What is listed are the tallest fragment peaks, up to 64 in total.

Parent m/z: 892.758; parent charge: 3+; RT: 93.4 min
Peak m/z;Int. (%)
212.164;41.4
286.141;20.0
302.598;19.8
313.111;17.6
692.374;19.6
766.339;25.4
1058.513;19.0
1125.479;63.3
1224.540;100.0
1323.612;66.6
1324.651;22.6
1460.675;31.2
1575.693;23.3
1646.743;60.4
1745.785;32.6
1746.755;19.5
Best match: VADSGMTVAVVADHVVETENEYNAR
Confidence: 0.90
Other possibilities: none found
Modifications: none
Molecular formula: C112H178N32O42S
Calculated monoisotopic mass: 2675.2497 Da
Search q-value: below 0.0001
Residues whose order the peaks leave open: V1-D3, S4-M6, T7-V10, E17-E19, N20-R25
Peak labels:
* 1224.540 = y_10
* 1323.612 = y_11
* 1125.479 = y_9
* 1646.743 = y_14
* 1745.785 = y_15
* 1460.675 = y_12
* 766.339 = y_6
* 1575.693 = y_13
* 286.141 = b_3
* 1058.513 = y_19^2

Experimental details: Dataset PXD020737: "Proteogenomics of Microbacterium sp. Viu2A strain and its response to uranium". Species: Microbacterium sp. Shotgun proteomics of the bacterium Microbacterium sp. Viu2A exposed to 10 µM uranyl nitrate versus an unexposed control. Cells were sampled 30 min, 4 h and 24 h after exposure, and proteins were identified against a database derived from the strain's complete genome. Cleavage enzyme: trypsin. For these measurements the instrument was Q Exactive HF.